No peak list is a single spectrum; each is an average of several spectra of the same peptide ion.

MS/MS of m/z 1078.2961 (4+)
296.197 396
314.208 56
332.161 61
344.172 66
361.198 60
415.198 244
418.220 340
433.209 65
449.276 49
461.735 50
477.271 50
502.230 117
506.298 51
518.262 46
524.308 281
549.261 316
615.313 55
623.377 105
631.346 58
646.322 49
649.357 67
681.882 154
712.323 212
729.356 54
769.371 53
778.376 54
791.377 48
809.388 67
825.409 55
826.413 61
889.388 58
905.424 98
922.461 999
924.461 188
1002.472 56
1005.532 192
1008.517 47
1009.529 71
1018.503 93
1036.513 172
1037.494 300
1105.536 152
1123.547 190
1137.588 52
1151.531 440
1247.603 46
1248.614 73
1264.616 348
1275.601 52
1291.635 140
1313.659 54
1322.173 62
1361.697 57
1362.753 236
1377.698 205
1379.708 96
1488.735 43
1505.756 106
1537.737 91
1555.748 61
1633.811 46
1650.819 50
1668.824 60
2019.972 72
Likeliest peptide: LSLYTAC[Carbamidomethyl]GGISPAYTLPVVLDVGTNNQQLLNDPLYMGWR
Posterior probability: 99%
Lower-ranked matches: none
Molecular formula: C194H301N49O58S2; Explained intensity: 73%; Bonds covered: 22 of 38; Protein: NAD-dependent malic enzyme (maeA, P26616); Protein positions: 176-214; Species: Escherichia coli; Order not fixed by the main ion series: L1-L3, T5-A6, G8-I10, P12-A13, Y14-T15, P17-V22, G23-N26, W38-R39
Labelled peaks: 296.20 b3-H2O; 314.21 b3; 332.16 int(PAY); 344.17 y2-NH3; 361.20 y2; 418.22 y3; 433.21 int(PAYT); 449.28 a4; 461.74 y7^2; 477.27 b4; 524.31 int(PVVLD); 549.26 y4; 623.38 int(PVVLDV); 631.35 b6-H2O; 649.36 b6; 712.32 y5; 791.38 b7-H2O; 809.39 b7; 825.41 y6; 905.42 b9-H2O; 922.46 y7; 1008.52 a10; 1018.50 b10-H2O; 1036.51 b10; 1037.49 y8; 1105.54 b11-H2O; 1123.55 b11; 1151.53 y9; 1264.62 y10; 1291.64 b13; 1377.70 y11; 1488.74 y12-NH3; 1505.76 y12; 1537.74 b15-H2O; 1555.75 b15; 1633.81 y13; 1650.82 b16-H2O; 1668.82 b16; 2019.97 y17

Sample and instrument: Derived from Escherichia coli. Dissociation method: HCD.